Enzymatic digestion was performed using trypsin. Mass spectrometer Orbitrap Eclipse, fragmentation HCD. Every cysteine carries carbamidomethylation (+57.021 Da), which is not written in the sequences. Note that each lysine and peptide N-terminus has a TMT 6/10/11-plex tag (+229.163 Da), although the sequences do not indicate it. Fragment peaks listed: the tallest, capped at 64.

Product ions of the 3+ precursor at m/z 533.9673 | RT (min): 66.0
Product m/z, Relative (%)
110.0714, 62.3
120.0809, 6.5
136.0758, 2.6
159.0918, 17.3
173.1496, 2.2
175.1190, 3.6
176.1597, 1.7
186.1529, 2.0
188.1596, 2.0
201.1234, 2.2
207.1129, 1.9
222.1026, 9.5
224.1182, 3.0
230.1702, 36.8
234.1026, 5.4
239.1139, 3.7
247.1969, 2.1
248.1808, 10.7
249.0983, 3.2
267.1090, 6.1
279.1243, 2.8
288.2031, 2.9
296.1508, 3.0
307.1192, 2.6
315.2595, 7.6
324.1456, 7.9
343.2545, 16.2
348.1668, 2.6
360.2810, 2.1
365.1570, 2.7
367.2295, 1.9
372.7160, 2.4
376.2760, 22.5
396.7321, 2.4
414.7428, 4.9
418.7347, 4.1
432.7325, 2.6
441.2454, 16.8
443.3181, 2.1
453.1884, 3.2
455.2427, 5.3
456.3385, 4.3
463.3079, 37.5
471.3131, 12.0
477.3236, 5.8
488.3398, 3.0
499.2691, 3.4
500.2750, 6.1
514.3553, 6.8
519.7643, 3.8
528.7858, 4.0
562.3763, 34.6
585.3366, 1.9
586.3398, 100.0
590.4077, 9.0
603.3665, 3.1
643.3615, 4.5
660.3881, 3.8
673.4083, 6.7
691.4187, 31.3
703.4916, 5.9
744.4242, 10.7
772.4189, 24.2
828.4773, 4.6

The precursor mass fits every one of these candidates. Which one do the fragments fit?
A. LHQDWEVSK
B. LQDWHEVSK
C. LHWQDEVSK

Answer: B (LQDWHEVSK).

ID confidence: very strong, 99%
Ions assigned: 110.0714 immonium H | 159.0918 immonium W | 230.1702 tag ion | 239.1139 internal-HE-28 | 249.0983 internal-HE-18 | 267.1090 internal-HE | 296.1508 internal-WH-28 | 315.2595 a1 | 324.1456 internal-WH | 343.2545 b1 | 376.2760 y1 | 414.7428 y5^2 | 443.3181 a2 | 453.1884 internal-WHE | 455.2427 b5^2 | 463.3079 y2 | 471.3131 b2 | 499.2691 y6-17^2 | 519.7643 b6^2 | 562.3763 y3 | 586.3398 b3 | 673.4083 y4-18 | 691.4187 y4 | 744.4242 a4 | 772.4189 b4 | 828.4773 y5